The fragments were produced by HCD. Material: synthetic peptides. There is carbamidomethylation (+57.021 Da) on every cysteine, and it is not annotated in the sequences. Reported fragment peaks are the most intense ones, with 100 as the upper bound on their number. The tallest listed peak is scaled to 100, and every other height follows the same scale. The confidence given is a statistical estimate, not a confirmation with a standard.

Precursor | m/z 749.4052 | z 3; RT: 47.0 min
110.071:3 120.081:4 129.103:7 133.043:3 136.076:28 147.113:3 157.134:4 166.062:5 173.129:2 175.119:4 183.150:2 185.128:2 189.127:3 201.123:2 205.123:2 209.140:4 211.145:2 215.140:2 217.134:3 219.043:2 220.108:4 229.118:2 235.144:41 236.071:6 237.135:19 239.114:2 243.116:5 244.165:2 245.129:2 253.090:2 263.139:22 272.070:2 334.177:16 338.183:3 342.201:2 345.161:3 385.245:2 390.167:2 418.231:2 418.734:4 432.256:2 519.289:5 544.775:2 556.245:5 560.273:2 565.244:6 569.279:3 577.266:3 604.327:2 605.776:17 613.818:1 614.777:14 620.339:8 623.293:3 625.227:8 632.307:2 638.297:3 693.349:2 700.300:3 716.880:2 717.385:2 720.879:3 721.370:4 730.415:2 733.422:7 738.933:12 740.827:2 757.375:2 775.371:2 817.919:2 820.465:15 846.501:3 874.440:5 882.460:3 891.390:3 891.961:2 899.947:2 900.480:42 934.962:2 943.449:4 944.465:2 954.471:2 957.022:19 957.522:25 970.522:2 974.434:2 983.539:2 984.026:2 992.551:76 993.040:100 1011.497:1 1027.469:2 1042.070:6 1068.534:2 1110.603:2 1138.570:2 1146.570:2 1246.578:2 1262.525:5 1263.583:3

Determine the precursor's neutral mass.
Using (m/z − 1.00728) × 3, the mass is 2245.194 Da.

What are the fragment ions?
175.119 = y1 +R; 432.256 = y4 +SAV; 519.289 = y5 +S; 620.339 = y6 +T; 733.422 = y7 +L; 846.501 = y8 +I; 1110.603 = y10 +YT; 738.933 = y13 2+ +PLR; 820.465 = y14 2+ +Y; 900.480 = y15 2+ +C; 957.022 = y16 2+ +I; 992.551 = y17 2+ +A; 1042.070 = y18 2+ +V; 263.139 = b2 +YV; 334.177 = b3 +A; 730.415 = y13-NH3 2+; 891.961 = y15-NH3 2+; 983.539 = y17-H2O 2+; 984.026 = y17-NH3 2+; 245.129 = b2-H2O; 235.144 = a2; 157.134 = internal AI-CO; 183.150 = internal PL-CO; 185.128 = internal AI; 211.145 = internal PL; 215.140 = internal TI; 345.161 = internal AIC; 133.043 = imm(C(cam)); 136.076 = imm(Y); 957.522 = y16 2+ M+1

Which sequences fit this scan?
YVAICYPLRYTILTSSAVR (99%)

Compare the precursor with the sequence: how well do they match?
Since the calculated m/z is 749.4049, the error works out to +0.4 ppm.

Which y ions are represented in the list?
y1, y4, y5, y6, y7, y8, y10, y13, y14, y15, y16, y17 and y18.